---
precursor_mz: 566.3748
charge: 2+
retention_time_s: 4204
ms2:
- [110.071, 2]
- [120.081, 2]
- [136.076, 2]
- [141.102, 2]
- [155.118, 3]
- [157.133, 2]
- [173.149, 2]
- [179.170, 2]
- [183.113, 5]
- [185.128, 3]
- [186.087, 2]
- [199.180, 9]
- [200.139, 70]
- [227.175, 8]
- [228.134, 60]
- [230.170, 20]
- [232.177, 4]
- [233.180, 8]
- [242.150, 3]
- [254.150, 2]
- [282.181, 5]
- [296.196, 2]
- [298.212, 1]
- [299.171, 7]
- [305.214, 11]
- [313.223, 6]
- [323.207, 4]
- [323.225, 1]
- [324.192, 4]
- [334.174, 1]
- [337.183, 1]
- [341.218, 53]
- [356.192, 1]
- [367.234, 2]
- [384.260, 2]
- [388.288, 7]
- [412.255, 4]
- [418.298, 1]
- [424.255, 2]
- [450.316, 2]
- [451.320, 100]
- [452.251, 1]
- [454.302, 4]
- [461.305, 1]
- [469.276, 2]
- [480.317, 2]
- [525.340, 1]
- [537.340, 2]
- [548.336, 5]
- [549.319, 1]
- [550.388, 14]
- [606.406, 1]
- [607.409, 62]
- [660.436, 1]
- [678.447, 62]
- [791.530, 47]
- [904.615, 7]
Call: NLILAGVK[TMTpro]
Estimated probability: 99%
Next best: none
PTMs: a TMTpro tag on K8; Formula: C46[13C]7H95N11[15N]2O13; Precursor error: +0.2 ppm; Share of listed intensity explained: 83%; Bond coverage: 6 of 7; Measured neutral mass: 1130.735 Da
Labelled peaks: 157.133 internal LA-28; 185.128 internal LA; 199.180 internal LI-28; 200.139 a2; 227.175 internal LI; 228.134 b2; 242.150 internal LAG; 298.212 internal ILA; 305.214 tag ion; 313.223 a3; 323.207 b3-18; 324.192 b3-17; 341.218 b3; 451.320 y1; 454.302 b4; 525.340 b5; 550.388 y2; 607.409 y3; 660.436 y4-18; 678.447 y4; 791.530 y5; 904.615 y6

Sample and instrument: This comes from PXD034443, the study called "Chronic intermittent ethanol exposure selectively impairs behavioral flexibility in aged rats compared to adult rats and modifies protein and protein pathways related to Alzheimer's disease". Species: Rattus norvegicus. Recorded for this sample: material: hippocampus; time: young adult (8 weeks old at start); tmt mix: ethanol gavage and water gavage rats; fraction: 9. Peptides were produced with trypsin as the protease. Acquisition was done on Q Exactive HF.